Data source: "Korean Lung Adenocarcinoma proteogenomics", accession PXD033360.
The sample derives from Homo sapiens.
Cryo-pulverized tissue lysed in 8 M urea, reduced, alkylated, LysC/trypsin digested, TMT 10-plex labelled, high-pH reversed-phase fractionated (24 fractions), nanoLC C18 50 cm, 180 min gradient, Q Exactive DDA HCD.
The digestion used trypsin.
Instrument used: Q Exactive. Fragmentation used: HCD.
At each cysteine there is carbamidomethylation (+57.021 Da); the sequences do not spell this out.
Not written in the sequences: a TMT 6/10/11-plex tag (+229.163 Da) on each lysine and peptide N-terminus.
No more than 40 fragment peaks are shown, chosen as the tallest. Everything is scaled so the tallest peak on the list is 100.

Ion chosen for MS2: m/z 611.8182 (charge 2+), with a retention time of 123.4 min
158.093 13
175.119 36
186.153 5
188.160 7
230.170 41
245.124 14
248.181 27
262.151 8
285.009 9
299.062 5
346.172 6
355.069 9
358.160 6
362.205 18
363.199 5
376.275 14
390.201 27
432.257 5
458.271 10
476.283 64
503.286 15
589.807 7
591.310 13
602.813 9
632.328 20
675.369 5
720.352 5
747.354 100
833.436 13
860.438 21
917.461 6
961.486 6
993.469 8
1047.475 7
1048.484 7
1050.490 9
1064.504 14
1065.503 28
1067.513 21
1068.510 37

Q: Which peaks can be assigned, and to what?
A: y1 (175.119) | y2 (262.151) | y3 (363.199) | y4 (476.283) | y5 (591.310) | y6 (720.352) | y7 (833.436) | b1 (390.201) | b2 (503.286) | b3 (632.328) | b4 (747.354) | b5 (860.438) | b6 (961.486) | y1-NH3 (158.093) | y2-NH3 (245.124) | y3-NH3 (346.172) | y4-H2O (458.271) | a1 (362.205) | parent-H2O^2 (602.813) | internal LED (358.160) | tag ion (230.170)

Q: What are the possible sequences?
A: CLEDLTSR - firm

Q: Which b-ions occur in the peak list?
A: b1, b2, b3, b4, b5 and b6.

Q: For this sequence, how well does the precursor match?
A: The calculated m/z is 611.8186, so the error is -0.6 ppm.

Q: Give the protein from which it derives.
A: Nuclear pore complex protein Nup85 (NUP85, Q9BW27), residues 603 to 610.

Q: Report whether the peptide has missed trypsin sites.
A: Count: 0.